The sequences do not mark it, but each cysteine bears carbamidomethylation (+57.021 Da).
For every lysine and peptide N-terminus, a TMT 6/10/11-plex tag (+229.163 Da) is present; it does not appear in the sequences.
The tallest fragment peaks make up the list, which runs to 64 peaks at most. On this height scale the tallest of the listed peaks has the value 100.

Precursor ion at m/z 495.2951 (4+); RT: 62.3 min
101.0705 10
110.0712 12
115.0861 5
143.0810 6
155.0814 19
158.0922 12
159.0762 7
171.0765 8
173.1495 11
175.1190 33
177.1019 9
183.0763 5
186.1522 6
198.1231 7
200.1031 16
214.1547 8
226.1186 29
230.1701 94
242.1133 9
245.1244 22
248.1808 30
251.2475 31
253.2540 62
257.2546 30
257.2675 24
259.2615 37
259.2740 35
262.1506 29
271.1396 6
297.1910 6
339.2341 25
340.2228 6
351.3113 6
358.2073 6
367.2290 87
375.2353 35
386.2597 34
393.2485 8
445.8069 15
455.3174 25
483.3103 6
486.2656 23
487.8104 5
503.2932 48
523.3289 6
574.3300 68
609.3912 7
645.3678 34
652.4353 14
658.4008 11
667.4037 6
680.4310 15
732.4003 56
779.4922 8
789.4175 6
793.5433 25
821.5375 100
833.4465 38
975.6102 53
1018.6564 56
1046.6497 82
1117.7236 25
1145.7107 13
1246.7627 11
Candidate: HPKPGAVTSAAQLSR, probable
Molecular formula: C81[13C]8H150N24[15N]2O24; Calculated monoisotopic mass: 1977.1525 Da; Precursor error: -0.6 ppm; Cleavages seen: 12 of 14
Ions assigned: y1 at 175.1190; y2 at 262.1506; y3 at 375.2353; y4 at 503.2932; y5 at 574.3300; y6 at 645.3678; y7 at 732.4003; y8 at 833.4465; b1 at 367.2290; b3 at 821.5375; b5 at 975.6102; b6 at 1046.6497; b7 at 1145.7107; b8 at 1246.7627; b9^2+ at 667.4037; y1-17 at 158.0922; y2-17 at 245.1244; y3-17 at 358.2073; y4-17 at 486.2656; b9-18^2+ at 658.4008; a1 at 339.2341; a3 at 793.5433; a6 at 1018.6564; a7 at 1117.7236; internal AA-28 at 115.0861; internal AA at 143.0810; internal PG at 155.0814; internal SA at 159.0762; internal AQ at 200.1031; internal PGA at 226.1186; internal AAQ at 271.1396; internal PK at 455.3174; internal PKPG at 609.3912; internal PKPGA at 680.4310; internal PKPGAV at 779.4922; Imm-Q at 101.0705; Imm-H at 110.0712; tag ion at 230.1701

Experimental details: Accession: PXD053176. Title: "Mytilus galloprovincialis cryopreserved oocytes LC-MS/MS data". Organism(s): Mytilus galloprovincialis. Experimental condition: material: oocytes; multiplexed conditions: seawater control, DMSO 1.5 M, ethylene glycol 1.5 M, each cryoprotectant with flash freezing or monitored slow freezing; fraction: 7. Digested with trypsin. Note that the instrument was LTQ Orbitrap Elite.